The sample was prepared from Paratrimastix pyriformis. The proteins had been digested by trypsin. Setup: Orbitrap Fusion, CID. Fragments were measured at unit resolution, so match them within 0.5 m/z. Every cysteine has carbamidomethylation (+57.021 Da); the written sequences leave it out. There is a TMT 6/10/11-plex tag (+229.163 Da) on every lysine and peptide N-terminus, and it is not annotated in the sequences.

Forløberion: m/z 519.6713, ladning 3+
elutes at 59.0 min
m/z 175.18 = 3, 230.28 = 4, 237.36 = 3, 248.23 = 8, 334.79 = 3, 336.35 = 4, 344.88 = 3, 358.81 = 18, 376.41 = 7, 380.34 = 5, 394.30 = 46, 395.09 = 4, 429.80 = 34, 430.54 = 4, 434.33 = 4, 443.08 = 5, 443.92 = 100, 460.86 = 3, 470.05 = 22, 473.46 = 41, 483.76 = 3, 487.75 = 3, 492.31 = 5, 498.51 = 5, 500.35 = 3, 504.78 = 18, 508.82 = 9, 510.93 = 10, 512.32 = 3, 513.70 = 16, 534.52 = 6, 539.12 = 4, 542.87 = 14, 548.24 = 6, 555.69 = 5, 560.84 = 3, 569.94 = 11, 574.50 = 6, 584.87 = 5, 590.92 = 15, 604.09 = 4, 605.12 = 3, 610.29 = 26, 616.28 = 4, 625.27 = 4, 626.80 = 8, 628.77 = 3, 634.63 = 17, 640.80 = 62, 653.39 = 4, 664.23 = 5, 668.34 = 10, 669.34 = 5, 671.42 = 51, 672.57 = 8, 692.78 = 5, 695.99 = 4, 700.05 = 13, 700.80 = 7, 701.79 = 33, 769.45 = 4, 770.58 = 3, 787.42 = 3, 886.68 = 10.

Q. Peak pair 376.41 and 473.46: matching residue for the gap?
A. Here the gap is 97.05, a match for proline (P) with its residue mass of 97.05.

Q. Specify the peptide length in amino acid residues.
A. A total of 8 residues.

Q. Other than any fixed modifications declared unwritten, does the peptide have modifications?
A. No.

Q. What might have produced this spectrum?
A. KEAVPTPK
P(correct): 99%

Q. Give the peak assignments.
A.
mz,ion
443.92,b4^2+
671.42,y4
394.30,b3^2+
473.46,y2
358.81,b2^2+
542.87,b6^2+
886.68,b4
672.57,y4 iso1
376.41,y1
574.50,y3
336.35,y4^2+

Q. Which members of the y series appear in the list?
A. y1, y2, y3 and y4.

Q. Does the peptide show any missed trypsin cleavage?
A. Yes, 1; the enzyme did not cut after K1.